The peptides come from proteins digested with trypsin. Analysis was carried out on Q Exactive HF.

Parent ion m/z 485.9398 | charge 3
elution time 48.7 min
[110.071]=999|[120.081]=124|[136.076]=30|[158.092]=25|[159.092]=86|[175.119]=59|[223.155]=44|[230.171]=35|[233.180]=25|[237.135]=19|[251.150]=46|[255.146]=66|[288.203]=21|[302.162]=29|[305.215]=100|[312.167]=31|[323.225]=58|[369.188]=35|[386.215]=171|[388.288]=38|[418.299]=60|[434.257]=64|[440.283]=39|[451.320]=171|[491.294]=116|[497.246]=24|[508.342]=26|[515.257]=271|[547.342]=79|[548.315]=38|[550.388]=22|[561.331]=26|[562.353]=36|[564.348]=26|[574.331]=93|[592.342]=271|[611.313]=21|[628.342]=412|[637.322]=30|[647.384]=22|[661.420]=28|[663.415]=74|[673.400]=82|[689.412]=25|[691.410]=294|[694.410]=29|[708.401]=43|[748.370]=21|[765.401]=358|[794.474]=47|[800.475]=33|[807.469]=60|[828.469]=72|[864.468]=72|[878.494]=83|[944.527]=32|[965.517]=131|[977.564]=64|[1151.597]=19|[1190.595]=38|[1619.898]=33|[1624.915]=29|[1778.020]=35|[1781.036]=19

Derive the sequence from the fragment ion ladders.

The precursor, m/z 485.9398 with charge state 3+, has neutral mass 1454.798 Da.

y ladder from the C-terminus, baseline water + proton = 19.018:
y1 175.119: +156.101 = R
y ion 386.215: +211.096 = a gap, perhaps N + P
y ion 515.257: +129.042 = E
y ion 628.342: +113.085 = L/I
y ion 765.401: +137.059 = H
y ion 864.468: +99.067 = V
y ion 965.517: +101.049 = T
From the last y ion to the whole peptide (MH+): 490.29 = W with the terminal +304.21

Reading from the N-terminal end, the b series starts at a proton (1.007):
b1 491.294: +490.287 = W with the terminal +304.21
b2 592.342: +101.048 = T
b3 691.410: +99.068 = V
b4 828.469: +137.059 = H

The steps fix (+304.21)-WTVHLE[211.096]R, where a mass stands for residues that they leave open. L stands for leucine or isoleucine, which have the same mass.

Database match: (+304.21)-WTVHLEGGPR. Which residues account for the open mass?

GGP accounts for the 211.096 gap (calc. 211.096).
The whole peptide comes to 1454.795 Da, against 1454.798 measured.

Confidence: confident, 99%
Matched peaks:
110.071,imm H
158.092,y1-17
159.092,imm W
175.119,y1
223.155,internal-HL-28
237.135,internal-VH
251.150,internal-HL
255.146,y2-17
305.215,cleaved tag
312.167,y3-17
369.188,y4-17
386.215,y4
491.294,b1
497.246,y5-18
515.257,y5
564.348,a2
574.331,b2-18
592.342,b2
611.313,y6-17
628.342,y6
663.415,a3
673.400,b3-18
691.410,b3
748.370,y7-17
765.401,y7
800.475,a4
828.469,b4
864.468,y8
965.517,y9